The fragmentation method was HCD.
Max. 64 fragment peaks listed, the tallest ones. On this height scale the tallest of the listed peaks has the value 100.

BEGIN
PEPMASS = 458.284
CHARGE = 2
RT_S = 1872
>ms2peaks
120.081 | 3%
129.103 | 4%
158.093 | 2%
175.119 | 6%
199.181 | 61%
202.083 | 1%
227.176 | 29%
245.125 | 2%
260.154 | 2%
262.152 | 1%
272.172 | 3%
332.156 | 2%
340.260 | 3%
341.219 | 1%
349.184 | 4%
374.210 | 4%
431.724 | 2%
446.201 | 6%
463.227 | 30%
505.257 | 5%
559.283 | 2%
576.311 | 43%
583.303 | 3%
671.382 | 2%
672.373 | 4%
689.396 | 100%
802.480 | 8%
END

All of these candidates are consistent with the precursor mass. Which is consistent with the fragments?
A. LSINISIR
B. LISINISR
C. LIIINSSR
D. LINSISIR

Selected: C, LIIINSSR. Ion matches (b and y): 2 for A, 5 for B, 9 for C and 5 for D.

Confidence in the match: firm
Peaks accounted for: y6 at 689.396, a2 at 199.181, y5 at 576.311, y4 at 463.227, b2 at 227.176, y7 at 802.480, y1 at 175.119, y4-NH3 at 446.201, y6-NH3 at 672.373, y3 at 349.184, b3 at 340.260, y5-NH3 at 559.283, y6-H2O at 671.382, y2-NH3 at 245.125, y3-NH3 at 332.156, y1-NH3 at 158.093, y2 at 262.152, int IIN at 341.219, int NS at 202.083